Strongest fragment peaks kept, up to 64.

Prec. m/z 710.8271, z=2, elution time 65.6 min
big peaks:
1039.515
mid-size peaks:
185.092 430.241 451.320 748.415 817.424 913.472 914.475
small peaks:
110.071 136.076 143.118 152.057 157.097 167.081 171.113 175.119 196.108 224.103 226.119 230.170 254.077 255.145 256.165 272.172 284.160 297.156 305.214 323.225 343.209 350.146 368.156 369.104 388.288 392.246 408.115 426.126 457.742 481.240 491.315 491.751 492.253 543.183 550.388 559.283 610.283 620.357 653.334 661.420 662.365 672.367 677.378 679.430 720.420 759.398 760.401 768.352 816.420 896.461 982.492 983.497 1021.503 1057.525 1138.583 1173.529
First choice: [Acetyl]-AAVGS[Phospho]PGSLESAPR (confidence 0.99)
Formula: C56H94N17O24P; Monoisotopic mass: 1419.6395 Da; Mass error: +0.1 ppm; Share of listed intensity explained: 49%; Backbone bonds with an ion: 11 of 13; Neutral mass: 1419.640 Da
Identified fragments: 175.12 = y1+; 272.17 = y2+; 343.21 = y3+; 430.24 = y4+; 559.28 = y5+; 672.37 = y6+; 759.40 = y7+; 816.42 = y8+; 913.47 = y9+; 185.09 = b2+; 284.16 = b3+; 255.15 = y2-NH3+; 982.49 = y10-H3PO4+; 491.75 = y10-H3PO4++; 1039.52 = y11-H3PO4+; 1138.58 = y12-H3PO4+; 167.08 = b2-H2O+; 157.10 = a2+; 256.17 = a3+; 143.12 = int(AV-CO); 171.11 = int(AV)

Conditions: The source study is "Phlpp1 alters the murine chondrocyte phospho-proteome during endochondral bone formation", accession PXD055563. Taxon: Mus musculus. Experimental condition: material: chondrocytes; extract: phosphopeptide enriched (Fe-NTA); fraction: 09. The proteins underwent trypsin digestion. The instrument used was Orbitrap Fusion Lumos.